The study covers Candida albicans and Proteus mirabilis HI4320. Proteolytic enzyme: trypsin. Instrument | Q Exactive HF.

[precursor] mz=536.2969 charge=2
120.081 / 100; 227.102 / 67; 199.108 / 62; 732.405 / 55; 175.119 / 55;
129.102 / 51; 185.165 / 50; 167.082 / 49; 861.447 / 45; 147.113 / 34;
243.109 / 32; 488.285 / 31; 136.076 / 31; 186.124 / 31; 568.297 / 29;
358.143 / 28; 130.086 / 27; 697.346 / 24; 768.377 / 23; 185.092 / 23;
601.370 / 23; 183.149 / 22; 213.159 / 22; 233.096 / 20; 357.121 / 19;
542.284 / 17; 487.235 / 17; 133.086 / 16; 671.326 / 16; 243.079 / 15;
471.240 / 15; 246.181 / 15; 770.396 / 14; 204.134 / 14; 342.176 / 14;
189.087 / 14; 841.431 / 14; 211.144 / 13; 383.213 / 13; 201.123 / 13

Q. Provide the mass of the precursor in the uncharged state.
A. Applying (m/z − 1.00728) × 2 yields 1070.579 Da.

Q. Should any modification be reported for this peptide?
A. No, nothing to report.

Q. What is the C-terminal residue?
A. K, that is, lysine.

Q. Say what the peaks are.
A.
ion	m/z
y1	147.113
y2	246.181
y4	488.285
y5	601.370
y6	732.405
y7	861.447
b2	211.144
y1-H2O	129.102
y1-NH3	130.086
y8-NH3++	471.240
a2	183.149
NQV internal	342.176
PEM internal	358.143
MINQ internal	487.235

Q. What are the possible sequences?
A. LPEMINQVK
P(correct): 0.99
Probably mixed in: VIGVGGGGGNAVEHMVR (3+, m/z 536.95): y1 175.119, b2 213.159, y4 542.284, y5 671.326, y6 770.396, y7 841.431